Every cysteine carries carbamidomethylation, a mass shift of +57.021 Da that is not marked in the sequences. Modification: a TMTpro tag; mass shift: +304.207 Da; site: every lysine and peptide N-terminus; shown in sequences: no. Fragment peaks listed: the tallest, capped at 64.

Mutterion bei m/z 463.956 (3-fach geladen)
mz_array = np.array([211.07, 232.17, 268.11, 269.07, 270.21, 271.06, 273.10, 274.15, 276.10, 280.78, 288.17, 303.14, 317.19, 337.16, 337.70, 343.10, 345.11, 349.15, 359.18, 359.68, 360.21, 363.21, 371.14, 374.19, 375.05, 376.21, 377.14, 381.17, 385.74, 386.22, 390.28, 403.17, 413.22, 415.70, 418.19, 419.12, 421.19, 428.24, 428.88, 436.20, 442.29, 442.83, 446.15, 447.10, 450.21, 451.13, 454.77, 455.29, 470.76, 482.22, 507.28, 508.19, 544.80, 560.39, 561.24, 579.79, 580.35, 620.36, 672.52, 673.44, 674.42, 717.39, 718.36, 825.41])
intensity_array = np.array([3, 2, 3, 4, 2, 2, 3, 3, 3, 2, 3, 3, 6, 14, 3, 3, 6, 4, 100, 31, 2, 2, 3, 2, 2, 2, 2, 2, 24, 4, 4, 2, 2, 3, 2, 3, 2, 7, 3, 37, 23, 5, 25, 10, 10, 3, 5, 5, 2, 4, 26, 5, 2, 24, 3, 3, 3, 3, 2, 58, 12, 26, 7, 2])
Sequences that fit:
1. LAALPLGFAGR | 99%
Modified residues: only the fixed ones | Matched intensity: 61%
Fragment annotation: {"359.18": "y7++", "673.44": "b4", "507.28": "y5", "717.39": "y7", "385.74": "b5++", "560.39": "b3", "442.29": "b6++", "337.16": "b4++", "674.42": "b4 13C", "450.21": "y4", "718.36": "y7 13C", "508.19": "y5 13C", "390.28": "a1", "415.70": "y8++", "303.14": "y3", "620.36": "y6", "561.24": "b3 13C", "451.13": "y4 13C", "418.19": "b1", "470.76": "b7++"}

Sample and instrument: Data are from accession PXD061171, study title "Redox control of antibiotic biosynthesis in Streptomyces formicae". This one is from Streptomyces formicae. Conditions of this sample: material: whole-cell biomass; medium: SFM agar; time: 5 days growth. Protease for the digest: trypsin. Precursors were fragmented using CID; instrument: Orbitrap Eclipse. The fragment scans are low resolution (about ±0.5 m/z).